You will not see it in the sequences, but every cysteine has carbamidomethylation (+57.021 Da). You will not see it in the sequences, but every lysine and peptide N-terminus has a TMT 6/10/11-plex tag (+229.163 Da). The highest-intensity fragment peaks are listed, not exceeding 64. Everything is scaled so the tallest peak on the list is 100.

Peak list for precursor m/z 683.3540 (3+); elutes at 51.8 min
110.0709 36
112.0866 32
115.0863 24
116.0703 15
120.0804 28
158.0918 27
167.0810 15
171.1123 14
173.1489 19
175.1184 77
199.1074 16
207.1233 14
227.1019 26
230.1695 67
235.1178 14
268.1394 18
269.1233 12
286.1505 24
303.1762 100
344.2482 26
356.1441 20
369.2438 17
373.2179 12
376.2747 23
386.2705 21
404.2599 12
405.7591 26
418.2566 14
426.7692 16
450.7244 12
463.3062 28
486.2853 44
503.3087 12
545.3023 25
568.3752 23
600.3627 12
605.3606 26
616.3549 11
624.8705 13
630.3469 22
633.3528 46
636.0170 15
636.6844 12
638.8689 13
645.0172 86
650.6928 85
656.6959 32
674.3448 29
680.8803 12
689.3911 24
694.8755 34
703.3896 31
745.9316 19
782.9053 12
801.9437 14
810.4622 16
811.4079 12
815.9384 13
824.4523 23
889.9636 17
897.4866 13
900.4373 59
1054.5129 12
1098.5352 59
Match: RLS(+79.97)QRPTPEELEQR
Certainty: 99%
Modified residues: phosphorylation on S3
Chemical formula: C80[13C]4H144N26[15N]O30P
Calculated mass: 2047.0415 Da
Share of listed intensity explained: 45%
Protein: Phosphatase and actin regulator 4 (PHACTR4, Q8IZ21)
Residues: 588-601
Measured neutral mass: 2047.040 Da
Order not shown by the fragments: L2-R5, P6-T7, P8-E9, L11-E12
Annotated peaks:
m/z 112.0866: immonium R-NH3
m/z 158.0918: y1-NH3
m/z 175.1184: y1
m/z 230.1695: intact tag
m/z 286.1505: y2-NH3
m/z 303.1762: y2
m/z 356.1441: int PEE
m/z 386.2705: b1
m/z 426.7692: b5-H3PO4++
m/z 450.7244: y7++
m/z 545.3023: y4
m/z 568.3752: b3-H3PO4
m/z 638.8689: b9-H3PO4++
m/z 650.6928: prec-H3PO4+++
m/z 674.3448: y5
m/z 703.3896: b10-H3PO4++
m/z 782.9053: y13-H3PO4++
m/z 824.4523: b12-H3PO4++
m/z 900.4373: y7
m/z 1098.5352: y9

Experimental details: Organism of origin: Homo sapiens. The proteins were cleaved with trypsin. Instrument = Q Exactive.